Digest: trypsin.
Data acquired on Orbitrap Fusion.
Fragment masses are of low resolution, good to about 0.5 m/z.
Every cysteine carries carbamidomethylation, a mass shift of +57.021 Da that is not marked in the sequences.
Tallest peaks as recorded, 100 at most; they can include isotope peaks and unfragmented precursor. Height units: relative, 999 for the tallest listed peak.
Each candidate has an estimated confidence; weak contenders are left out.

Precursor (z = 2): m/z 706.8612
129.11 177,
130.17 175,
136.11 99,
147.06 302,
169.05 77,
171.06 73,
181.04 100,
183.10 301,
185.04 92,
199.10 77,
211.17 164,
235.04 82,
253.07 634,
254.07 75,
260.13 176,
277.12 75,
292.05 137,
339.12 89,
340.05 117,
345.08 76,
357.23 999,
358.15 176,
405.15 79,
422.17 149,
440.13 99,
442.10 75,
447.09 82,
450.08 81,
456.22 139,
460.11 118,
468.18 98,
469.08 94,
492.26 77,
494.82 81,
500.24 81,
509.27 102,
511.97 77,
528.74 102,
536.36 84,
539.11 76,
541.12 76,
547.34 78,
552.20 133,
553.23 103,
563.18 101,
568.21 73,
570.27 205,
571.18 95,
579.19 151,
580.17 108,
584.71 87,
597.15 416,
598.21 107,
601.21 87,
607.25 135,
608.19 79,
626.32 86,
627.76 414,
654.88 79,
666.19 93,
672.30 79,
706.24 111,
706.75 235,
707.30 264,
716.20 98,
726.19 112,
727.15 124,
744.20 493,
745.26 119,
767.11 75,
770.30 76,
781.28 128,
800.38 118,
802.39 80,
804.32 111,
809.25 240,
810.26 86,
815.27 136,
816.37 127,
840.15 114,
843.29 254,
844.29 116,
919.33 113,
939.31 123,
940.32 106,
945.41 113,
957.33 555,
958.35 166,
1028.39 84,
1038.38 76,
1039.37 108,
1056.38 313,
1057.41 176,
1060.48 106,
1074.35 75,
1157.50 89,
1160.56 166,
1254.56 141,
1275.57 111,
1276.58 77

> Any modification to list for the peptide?
None to report.

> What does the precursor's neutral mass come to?
1411.708 Da = 2 × (m/z − 1.00728).

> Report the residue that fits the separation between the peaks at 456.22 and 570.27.
The interval measures 114.05 and matches asparagine (N), residue mass 114.04.

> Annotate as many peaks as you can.
y3: 357.23
b2: 253.07
b8: 957.33
b6: 744.20
b5: 597.15
b9: 1056.38
y1: 147.06
b7: 843.29
y5: 570.27
y1-18: 129.11
b9 isotope: 1057.41
y3 isotope: 358.15
y2: 260.13
y10: 1160.56
b8 isotope: 958.35
b5-18: 579.19
y4: 456.22
b8-18: 939.31
b6 isotope: 745.26
b3: 340.05
b7 isotope: 844.29
y8: 945.41
b6-18: 726.19
y11: 1275.57
b9-17: 1039.37
b5 isotope: 598.21
a4: 440.13
b4: 468.18
y5 isotope: 571.18
b2-18: 235.04
b4-18: 450.08
y11 isotope: 1276.58
b9-18: 1038.38

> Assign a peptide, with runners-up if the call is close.
1) HDSQEFVNVPIK | firm

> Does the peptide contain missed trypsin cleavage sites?
There are none.

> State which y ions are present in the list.
y1, y2, y3, y4, y5, y8, y10 and y11.